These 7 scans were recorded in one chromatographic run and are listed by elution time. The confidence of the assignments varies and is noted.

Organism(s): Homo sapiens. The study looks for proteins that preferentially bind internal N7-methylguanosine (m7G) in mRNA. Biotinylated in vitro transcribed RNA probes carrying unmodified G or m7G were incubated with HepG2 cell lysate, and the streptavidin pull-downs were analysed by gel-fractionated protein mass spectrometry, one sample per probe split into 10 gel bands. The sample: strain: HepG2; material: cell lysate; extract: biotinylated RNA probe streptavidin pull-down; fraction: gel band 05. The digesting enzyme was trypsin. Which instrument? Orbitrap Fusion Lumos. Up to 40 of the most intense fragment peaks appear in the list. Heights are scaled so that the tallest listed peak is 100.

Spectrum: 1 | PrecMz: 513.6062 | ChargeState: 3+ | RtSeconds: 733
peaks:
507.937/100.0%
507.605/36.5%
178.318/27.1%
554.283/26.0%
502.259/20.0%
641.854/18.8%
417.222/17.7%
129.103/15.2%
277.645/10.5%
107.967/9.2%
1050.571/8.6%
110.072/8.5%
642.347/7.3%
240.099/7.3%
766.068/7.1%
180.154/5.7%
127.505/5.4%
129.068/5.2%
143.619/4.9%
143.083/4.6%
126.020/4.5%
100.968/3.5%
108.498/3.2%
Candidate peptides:
* QQSTKVEALHQNR [0.90]
Theoretical neutral mass: 1537.7961 Da; Error: +0.4 ppm; Share of listed intensity explained: 63%; Bond coverage: 3 of 12; Observed mass: 1537.797 Da; Order not fixed by the main ion series: S3-L9, Q11-R13
Explained peaks: 417.222 -> y3 | 554.283 -> y4 | 277.645 -> y4++ | 641.854 -> y11++ | 240.099 -> b2-NH3 | 507.605 -> prec-H2O+++ | 507.937 -> prec-NH3+++ | 110.072 -> immonium H

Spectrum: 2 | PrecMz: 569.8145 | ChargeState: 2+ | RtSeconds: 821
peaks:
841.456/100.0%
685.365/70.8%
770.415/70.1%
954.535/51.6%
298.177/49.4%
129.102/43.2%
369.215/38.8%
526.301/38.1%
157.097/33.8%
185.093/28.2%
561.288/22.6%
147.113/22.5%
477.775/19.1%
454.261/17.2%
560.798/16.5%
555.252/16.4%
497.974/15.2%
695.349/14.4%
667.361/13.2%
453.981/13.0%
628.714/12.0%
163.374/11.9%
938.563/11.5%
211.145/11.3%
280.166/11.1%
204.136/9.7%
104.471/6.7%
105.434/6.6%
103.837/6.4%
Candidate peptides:
* [+42.0106]-AALAPVGSPASR [0.90]
Theoretical neutral mass: 1137.6142 Da; Error: +0.2 ppm; Share of listed intensity explained: 51%; Bond coverage: 3 of 11; Observed mass: 1137.614 Da; Order not fixed by the main ion series: A1-A2, P5-R12
Explained peaks: 770.415 -> y8 | 841.456 -> y9 | 954.535 -> y10 | 477.775 -> y10++ | 185.093 -> b2 | 298.177 -> b3 | 369.215 -> b4 | 280.166 -> b3-H2O | 157.097 -> a2

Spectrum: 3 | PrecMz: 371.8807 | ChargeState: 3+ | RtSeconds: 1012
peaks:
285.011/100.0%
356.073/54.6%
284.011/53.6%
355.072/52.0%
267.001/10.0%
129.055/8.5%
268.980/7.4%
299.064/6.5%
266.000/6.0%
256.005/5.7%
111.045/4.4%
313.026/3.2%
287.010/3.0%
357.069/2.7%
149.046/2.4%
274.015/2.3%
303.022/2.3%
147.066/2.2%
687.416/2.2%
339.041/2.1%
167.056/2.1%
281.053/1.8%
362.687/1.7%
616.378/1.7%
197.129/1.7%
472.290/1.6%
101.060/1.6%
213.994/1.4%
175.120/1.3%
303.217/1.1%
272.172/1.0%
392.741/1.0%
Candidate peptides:
* ELSPAALEKR [0.90]
Theoretical neutral mass: 1112.6190 Da; Error: +1.2 ppm; Share of listed intensity explained: 2%; Bond coverage: 5 of 9; Observed mass: 1112.620 Da; Order not fixed by the main ion series: E1-S3, A6-E8
Explained peaks: 175.120 -> y1 | 303.217 -> y2 | 616.378 -> y5 | 687.416 -> y6 | 392.741 -> y7++

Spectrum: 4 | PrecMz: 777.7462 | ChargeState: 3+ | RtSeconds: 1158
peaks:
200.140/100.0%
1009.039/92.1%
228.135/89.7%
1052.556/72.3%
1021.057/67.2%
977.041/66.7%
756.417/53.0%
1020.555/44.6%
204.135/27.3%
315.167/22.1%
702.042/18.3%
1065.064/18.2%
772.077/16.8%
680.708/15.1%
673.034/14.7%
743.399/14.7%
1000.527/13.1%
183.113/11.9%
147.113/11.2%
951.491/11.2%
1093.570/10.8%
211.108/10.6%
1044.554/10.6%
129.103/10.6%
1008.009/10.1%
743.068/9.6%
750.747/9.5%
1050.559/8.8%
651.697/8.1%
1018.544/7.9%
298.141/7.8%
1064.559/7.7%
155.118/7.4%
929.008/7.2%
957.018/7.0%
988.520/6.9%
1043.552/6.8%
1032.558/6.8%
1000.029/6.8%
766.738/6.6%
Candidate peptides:
* NLSPSFSRPASTIARPNM[+15.9949]ALGK [0.60]
Observed mass: 2330.217 Da
Explained peaks: 147.113 -> y1 | 204.135 -> y2 | 1009.039 -> y19++ | 1052.556 -> y20++ | 702.042 -> y20+++ | 228.135 -> b2 | 315.167 -> b3 | 1008.009 -> b19++ | 1064.559 -> b20++ | 129.103 -> y1-H2O | 977.041 -> y19-CH4SO++ | 1000.029 -> y19-H2O++ | 1000.527 -> y19-NH3++ | 1020.555 -> y20-CH4SO++ | 1043.552 -> y20-H2O++ | 211.108 -> b2-NH3 | 298.141 -> b3-NH3 | 200.140 -> a2 | 756.417 -> prec-CH4SO+++ | 772.077 -> prec-NH3+++ | 1021.057 -> y20-CH4SO++ 13C | 1065.064 -> b20++ 13C

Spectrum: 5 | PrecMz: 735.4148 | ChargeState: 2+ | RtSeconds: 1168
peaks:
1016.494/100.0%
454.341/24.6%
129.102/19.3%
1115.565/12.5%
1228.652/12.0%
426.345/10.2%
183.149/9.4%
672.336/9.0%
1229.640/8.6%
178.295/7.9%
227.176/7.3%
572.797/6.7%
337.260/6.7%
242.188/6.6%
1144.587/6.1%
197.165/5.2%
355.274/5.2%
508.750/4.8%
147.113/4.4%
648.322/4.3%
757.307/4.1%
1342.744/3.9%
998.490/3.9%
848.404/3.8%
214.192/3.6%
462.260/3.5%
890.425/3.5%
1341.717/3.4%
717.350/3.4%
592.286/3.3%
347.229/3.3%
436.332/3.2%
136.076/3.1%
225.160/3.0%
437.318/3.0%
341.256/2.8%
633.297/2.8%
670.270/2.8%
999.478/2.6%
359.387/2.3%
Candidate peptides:
* KLLVPAAEGEDSLK [0.99]
Theoretical neutral mass: 1468.8137 Da; Error: +0.9 ppm; Share of listed intensity explained: 74%; Bond coverage: 8 of 13; Observed mass: 1468.815 Da; Order not fixed by the main ion series: K1-L2, P5-A6, A7-E8, G9-E10, S12-L13
Explained peaks: 147.113 -> y1 | 347.229 -> y3 | 462.260 -> y4 | 648.322 -> y6 | 848.404 -> y8 | 1016.494 -> y10 | 508.750 -> y10++ | 1115.565 -> y11 | 1228.652 -> y12 | 242.188 -> b2 | 355.274 -> b3 | 454.341 -> b4 | 129.102 -> y1-H2O | 998.490 -> y10-H2O | 999.478 -> y10-NH3 | 225.160 -> b2-NH3 | 337.260 -> b3-H2O | 436.332 -> b4-H2O | 437.318 -> b4-NH3 | 214.192 -> a2 | 426.345 -> a4 | 227.176 -> internal LL

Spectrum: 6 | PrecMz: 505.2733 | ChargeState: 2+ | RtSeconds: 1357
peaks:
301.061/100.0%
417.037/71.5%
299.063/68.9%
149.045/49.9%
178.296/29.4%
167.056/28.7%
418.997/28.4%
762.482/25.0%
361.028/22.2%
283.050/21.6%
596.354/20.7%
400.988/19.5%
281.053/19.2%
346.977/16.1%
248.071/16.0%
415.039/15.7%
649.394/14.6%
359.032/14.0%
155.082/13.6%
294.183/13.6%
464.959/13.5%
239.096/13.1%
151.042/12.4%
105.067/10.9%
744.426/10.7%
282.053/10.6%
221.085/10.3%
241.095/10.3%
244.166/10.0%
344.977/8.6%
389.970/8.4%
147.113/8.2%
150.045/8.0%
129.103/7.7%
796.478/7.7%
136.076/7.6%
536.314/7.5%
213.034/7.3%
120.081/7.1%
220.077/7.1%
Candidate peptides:
* SC[+57.0215]IILEFK [0.90]
Theoretical neutral mass: 1008.5314 Da; Error: +0.6 ppm; Share of listed intensity explained: 13%; Bond coverage: 5 of 7; Observed mass: 1008.532 Da; Order not fixed by the main ion series: S1-C2, L5-E6
Explained peaks: 147.113 -> y1 | 294.183 -> y2 | 536.314 -> y4 | 649.394 -> y5 | 762.482 -> y6 | 248.071 -> b2 | 129.103 -> y1-H2O | 220.077 -> a2 | 120.081 -> immonium F

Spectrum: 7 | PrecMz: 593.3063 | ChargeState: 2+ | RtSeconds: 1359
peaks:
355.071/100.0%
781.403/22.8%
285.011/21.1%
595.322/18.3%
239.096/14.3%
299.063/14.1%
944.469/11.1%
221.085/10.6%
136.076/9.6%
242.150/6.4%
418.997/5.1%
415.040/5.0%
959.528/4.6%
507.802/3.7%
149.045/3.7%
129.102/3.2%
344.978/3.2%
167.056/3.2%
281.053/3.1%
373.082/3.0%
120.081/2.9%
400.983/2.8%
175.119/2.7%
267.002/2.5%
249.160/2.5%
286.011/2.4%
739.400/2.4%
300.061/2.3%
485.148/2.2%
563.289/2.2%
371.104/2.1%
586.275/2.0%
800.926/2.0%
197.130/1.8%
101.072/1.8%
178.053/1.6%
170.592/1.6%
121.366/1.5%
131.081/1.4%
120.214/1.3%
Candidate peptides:
* AGLYWGYTVR [0.90]
Theoretical neutral mass: 1184.5978 Da; Error: +0.2 ppm; Share of listed intensity explained: 24%; Bond coverage: 4 of 9; Observed mass: 1184.598 Da; Order not fixed by the main ion series: A1-L3, G6-V9
Explained peaks: 175.119 -> y1 | 595.322 -> y5 | 781.403 -> y6 | 944.469 -> y7 | 242.150 -> b3 | 101.072 -> a2 | 136.076 -> immonium Y